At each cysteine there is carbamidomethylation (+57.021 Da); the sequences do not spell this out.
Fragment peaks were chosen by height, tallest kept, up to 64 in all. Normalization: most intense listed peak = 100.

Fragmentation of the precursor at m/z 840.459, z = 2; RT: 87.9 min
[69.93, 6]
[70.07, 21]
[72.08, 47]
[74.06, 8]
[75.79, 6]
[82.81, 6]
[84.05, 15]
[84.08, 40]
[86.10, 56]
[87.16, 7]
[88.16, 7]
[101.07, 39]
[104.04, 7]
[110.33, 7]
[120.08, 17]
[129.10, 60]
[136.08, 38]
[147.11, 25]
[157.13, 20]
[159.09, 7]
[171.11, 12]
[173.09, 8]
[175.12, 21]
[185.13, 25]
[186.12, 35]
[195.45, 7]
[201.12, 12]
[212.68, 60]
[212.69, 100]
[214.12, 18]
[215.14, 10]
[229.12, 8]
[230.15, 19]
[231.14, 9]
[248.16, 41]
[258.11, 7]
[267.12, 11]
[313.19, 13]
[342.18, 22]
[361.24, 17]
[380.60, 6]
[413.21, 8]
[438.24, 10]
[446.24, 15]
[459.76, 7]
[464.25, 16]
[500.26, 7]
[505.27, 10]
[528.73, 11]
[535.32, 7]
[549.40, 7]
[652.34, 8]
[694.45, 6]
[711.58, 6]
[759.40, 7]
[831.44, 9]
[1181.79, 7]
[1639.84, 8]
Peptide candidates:
1. KTFSPQEISAMVLTK	90%
Modified residues: none
Explained intensity: 42%
Cleavages seen: 5 of 14
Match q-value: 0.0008
Species: Cryptococcus neoformans
Observed mass: 1678.903 Da
Interpreted peaks: y1 +K (147.11), y2 +T (248.16), y3 +L (361.24), b2 +KT (230.15), b4 +FS (464.25), y1-H2O (129.10), b4-H2O (446.24), parent-H2O++ (831.44), imm. P (70.07), imm. V (72.08), imm. T (74.06), imm. E-H2O (84.05), imm. K-NH3 (84.08), imm. L/I (86.10), imm. Q (101.07), imm. F (120.08)

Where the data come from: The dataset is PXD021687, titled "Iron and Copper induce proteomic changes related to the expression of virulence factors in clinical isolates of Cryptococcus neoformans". The sample was obtained from Cryptococcus neoformans VNI. Sample conditions: strain: clinical isolate 2807 (VNI); material: cytoplasmic protein extract of yeast cells; medium: minimal medium. Peptides were produced with trypsin as the protease. MS/MS acquired on Q Exactive HF.